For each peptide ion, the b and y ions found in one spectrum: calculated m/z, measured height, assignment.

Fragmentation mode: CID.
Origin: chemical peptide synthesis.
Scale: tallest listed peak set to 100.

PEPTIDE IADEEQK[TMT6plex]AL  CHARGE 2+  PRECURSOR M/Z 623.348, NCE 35
300.155 3 "b3"
429.198 6 "b4"
473.774 1 "y6^2"
522.282 64 "b7^2"
531.287 7 "y7^2"
558.241 100 "b5"
560.397 18 "y3"
566.806 22 "y8^2"
686.299 9 "b6"
688.456 19 "y4"
817.498 10 "y5"
946.541 4 "y6"
1043.557 2 "b7"
1061.568 6 "y7"

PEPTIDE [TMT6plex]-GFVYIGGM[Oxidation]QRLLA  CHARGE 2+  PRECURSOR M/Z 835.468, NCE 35
434.260 5 "b2"
472.324 2 "y4"
533.328 8 "b3"
569.308 1 "y10^2"
600.383 1 "y5"
677.861 7 "b10^2"
692.376 4 "y12^2"
696.392 8 "b4"
734.403 9 "b11^2"
747.418 9 "y6"
790.945 45 "b12^2"
804.440 100 "y7"
809.476 13 "b5"
861.461 6 "y8"
866.497 3 "b6"
923.519 2 "b7"
974.545 3 "y9"
1070.554 1 "b8"
1137.609 5 "y10"
1236.677 2 "y11"

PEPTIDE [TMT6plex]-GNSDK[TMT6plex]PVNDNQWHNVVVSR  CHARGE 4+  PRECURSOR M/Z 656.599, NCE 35
230.648 7 "y4^2"
262.151 5 "y2"
280.182 1 "y5^2"
332.851 1 "y8^3"
361.219 8 "y3"
401.235 4 "b2"
405.733 24 "y7^2"
451.893 1 "y11^3"
460.288 28 "y4"
480.779 42 "b5^2"
488.267 1 "b3"
489.908 2 "y12^3"
498.772 14 "y8^2"
522.931 2 "y13^3"
529.306 3 "b6^2"
555.281 4 "y14^3"
559.356 32 "y5"
562.802 3 "y9^2"
578.840 23 "b7^2"
603.294 73 "b4"
619.823 37 "y10^2"
635.861 32 "b8^2"
650.999 3 "b13^3"
673.399 71 "y6"
674.367 100 "y15^3"
677.337 3 "y11^2"
689.013 67 "b14^3"
693.375 72 "b9^2"
712.710 14 "y16^3"
722.036 44 "b15^3"
734.358 3 "y12^2"
741.720 4 "y17^3"
750.396 19 "b10^2"
755.059 18 "b16^3"
779.735 2 "y18^3"
783.892 24 "y13^2"
788.082 8 "b17^3"
810.458 61 "y7"
814.426 64 "b11^2"
817.092 7 "b18^3"
832.419 9 "y14^2"
907.465 30 "b12^2"
960.551 1 "b5"
975.995 5 "b13^2"
996.537 20 "y8"
1124.596 2 "y9"
1156.673 2 "b7"